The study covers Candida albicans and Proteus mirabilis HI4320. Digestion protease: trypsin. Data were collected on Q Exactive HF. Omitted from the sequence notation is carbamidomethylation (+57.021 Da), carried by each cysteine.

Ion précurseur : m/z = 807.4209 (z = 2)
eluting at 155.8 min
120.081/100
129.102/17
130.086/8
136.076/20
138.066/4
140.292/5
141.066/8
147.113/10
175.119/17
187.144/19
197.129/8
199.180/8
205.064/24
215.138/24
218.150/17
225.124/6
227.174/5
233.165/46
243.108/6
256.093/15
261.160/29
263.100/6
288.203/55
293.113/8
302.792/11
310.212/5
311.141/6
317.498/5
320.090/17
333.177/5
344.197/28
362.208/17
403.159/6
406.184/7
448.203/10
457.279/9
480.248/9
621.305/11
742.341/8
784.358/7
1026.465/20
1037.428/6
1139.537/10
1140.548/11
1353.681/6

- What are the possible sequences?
  #1 FITLINQYMSDLR [confident, 99%]

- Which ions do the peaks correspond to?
  y1 175.119, y2 288.203, y5 621.305, y6 784.358, y8 1026.465, y9 1139.537, y11 1353.681, b2 261.160, b3 362.208, y7-17(2+) 448.203, b3-18 344.197, b4-18 457.279, a2 233.165, internal IT-28 187.144, internal IT-18 197.129, internal LI-28 199.180, internal IT 215.138, internal LI 227.174, internal NQ 243.108, imm F 120.081, imm Y 136.076, y9 iso1 1140.548

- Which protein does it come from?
  Acetyltransferase component of pyruvate dehydrogenase complex (aceF, B4F0Y7, Proteus mirabilis), residues 605 to 617.

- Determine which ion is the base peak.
  Identity of m/z 120.081: imm F - the immonium ion of phenylalanine.

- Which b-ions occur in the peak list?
  b2 and b3.

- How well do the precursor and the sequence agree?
  The theoretical m/z is 807.4214, which gives an error of -0.7 ppm.